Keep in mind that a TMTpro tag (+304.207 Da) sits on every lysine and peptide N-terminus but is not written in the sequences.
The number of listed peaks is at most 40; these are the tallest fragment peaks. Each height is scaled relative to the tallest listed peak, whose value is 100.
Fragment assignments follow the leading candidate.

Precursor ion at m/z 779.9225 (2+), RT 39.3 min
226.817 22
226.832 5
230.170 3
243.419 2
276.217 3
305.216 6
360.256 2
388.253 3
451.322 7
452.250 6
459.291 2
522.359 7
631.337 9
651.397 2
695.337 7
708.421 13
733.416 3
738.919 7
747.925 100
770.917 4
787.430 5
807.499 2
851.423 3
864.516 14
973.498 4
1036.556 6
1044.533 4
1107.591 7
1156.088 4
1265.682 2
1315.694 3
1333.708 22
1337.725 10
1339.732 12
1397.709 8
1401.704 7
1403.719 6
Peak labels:
451.322,y1
522.359,y2
651.397,y3
708.421,y4
807.499,y5
864.516,y6
1036.556,y8
1107.591,y9
452.250,b1
695.337,b4
851.423,b6
459.291,b2-CH4SO
631.337,b4-CH4SO
787.430,b6-CH4SO
973.498,b8-CH4SO
1044.533,b9-CH4SO
747.925,precursor-CH4SO++
770.917,precursor-H2O++
305.216,intact tag
Proposed peptide: M(ox)AGDGVGEAK, 0.99
Calculated monoisotopic mass: 1557.8318 Da
Bonds covered: 8 of 9
Measured neutral mass: 1557.830 Da

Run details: The digesting enzyme was trypsin. The instrument was Orbitrap Fusion Lumos.